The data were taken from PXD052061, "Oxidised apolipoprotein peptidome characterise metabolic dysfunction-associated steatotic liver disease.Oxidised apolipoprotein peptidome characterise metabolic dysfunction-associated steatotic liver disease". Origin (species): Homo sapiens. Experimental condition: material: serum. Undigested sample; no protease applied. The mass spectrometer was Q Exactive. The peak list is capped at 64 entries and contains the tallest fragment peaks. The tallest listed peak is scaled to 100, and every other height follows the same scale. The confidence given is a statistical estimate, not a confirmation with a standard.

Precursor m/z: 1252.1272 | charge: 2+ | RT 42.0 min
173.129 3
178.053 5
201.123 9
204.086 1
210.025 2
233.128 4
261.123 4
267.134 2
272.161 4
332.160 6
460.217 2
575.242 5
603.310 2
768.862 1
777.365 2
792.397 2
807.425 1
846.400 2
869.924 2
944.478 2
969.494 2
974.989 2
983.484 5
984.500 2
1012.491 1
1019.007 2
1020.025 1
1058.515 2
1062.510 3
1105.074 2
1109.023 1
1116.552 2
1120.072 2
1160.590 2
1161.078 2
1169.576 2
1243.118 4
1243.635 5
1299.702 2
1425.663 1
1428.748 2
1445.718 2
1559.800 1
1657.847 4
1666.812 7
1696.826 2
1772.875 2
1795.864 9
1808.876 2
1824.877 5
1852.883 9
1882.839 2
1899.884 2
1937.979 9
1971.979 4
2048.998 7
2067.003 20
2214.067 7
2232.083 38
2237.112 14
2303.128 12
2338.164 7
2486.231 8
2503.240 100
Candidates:
* SLAPYAQDTQEKLNHQLEGLTF (confidence 99%)
Formula: C111H171N29O37
Matched intensity: 79%
Cleavages seen: 17 of 21
Neutral mass: 2502.240 Da
Residues whose order the peaks leave open: S1-L2, P4-Y5, T9-Q10, K12-L13
Fragment assignments: 173.129 (a2) | 201.123 (b2) | 233.128 (int. PY-CO) | 261.123 (int. PY) | 267.134 (y2) | 272.161 (b3) | 332.160 (int. APY) | 460.217 (int. PYAQ) | 575.242 (int. PYAQD) | 603.310 (b6) | 807.425 (y7) | 846.400 (b8) | 944.478 (y8) | 969.494 (b17^2+) | 1058.515 (y9) | 1062.510 (b19^2+) | 1116.552 (y19^2+) | 1160.590 (b21-H2O^2+) | 1161.078 (b21-NH3^2+) | 1169.576 (b21^2+) | 1243.118 (precursor-H2O^2+) | 1299.702 (y11) | 1428.748 (y12) | 1445.718 (b13) | 1657.847 (y14) | 1696.826 (b15) | 1772.875 (y15) | 1824.877 (b16) | 1937.979 (b17) | 1971.979 (y17) | 2048.998 (b18-H2O) | 2067.003 (b18) | 2214.067 (y19-H2O) | 2232.083 (y19) | 2237.112 (b20) | 2303.128 (y20) | 2338.164 (b21) | 2503.240 (precursor)